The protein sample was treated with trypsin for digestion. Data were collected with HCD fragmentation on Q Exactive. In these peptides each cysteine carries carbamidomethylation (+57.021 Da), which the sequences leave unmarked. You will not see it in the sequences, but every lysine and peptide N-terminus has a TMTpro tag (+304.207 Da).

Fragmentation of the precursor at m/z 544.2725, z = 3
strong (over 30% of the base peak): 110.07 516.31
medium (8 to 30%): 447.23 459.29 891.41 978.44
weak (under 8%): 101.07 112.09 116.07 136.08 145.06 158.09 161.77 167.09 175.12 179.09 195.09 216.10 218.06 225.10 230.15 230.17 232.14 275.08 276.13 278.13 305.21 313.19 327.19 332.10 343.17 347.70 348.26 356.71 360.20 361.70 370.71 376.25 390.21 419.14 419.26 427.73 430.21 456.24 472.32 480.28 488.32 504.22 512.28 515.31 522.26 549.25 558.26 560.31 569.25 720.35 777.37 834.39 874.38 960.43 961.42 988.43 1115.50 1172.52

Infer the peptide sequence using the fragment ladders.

Precursor neutral mass is 1629.796 Da (m/z 544.2725, charge state 3+).

y ladder (C-terminus first), start = water + proton (19.018):
y1 175.12: +156.10 = R
y2 232.14: +57.02 = G
y3 360.20: +128.06 = Q
y4 447.23: +87.03 = S
y5 560.31: +113.08 = L/I
y6 720.35: +160.04 = C(+57.02)
y7 777.37: +57.02 = G
y8 834.39: +57.02 = G
y9 891.41: +57.02 = G
y10 978.44: +87.03 = S
y11 1115.50: +137.06 = H
y12 1172.52: +57.02 = G
From: last y ion; to: whole peptide (MH+); difference: 458.28 = a gap that may be G + P, after taking off the terminal +304.21 (this step gives no order)

b ions in order from the N-terminus, measured from a proton (1.007):
b1 376.25: +375.24 = A with the terminal +304.21
b2 459.29: +83.04 = T(-18.01)
b3 516.31: +57.02 = G

It matches AT[Dehydrated]GHSGGGCISQGR, which is 1629.797 Da by calculation. The mass differences alone cannot distinguish L from I.

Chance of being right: 90%
Fragment ions: 101.07 imm Q, 110.07 imm H, 112.09 imm R-NH3, 145.06 int(SG), 158.09 y1-NH3, 167.09 int(GH-CO), 175.12 y1, 195.09 int(GH), 216.10 int(SQ), 218.06 int(GC), 225.10 int(HS), 232.14 y2, 275.08 int(GGC), 278.13 int(T[Dehydrated]GH), 305.21 intact tag, 327.19 b4 2+, 332.10 int(GGGC), 343.17 y3-NH3, 348.26 a1, 360.20 y3, 361.70 b5-H2O 2+, 370.71 b5 2+, 376.25 b1, 390.21 b6-H2O 2+, 427.73 b7 2+, 430.21 y4-NH3, 447.23 y4, 456.24 b8 2+, 459.29 b2, 488.32 a3, 516.31 b3, 549.25 y11-H2O 2+, 558.26 y11 2+, 560.31 y5, 720.35 y6, 777.37 y7, 834.39 y8, 874.38 y9-NH3, 891.41 y9, 960.43 y10-H2O, 961.42 y10-NH3, 978.44 y10, 1115.50 y11, 1172.52 y12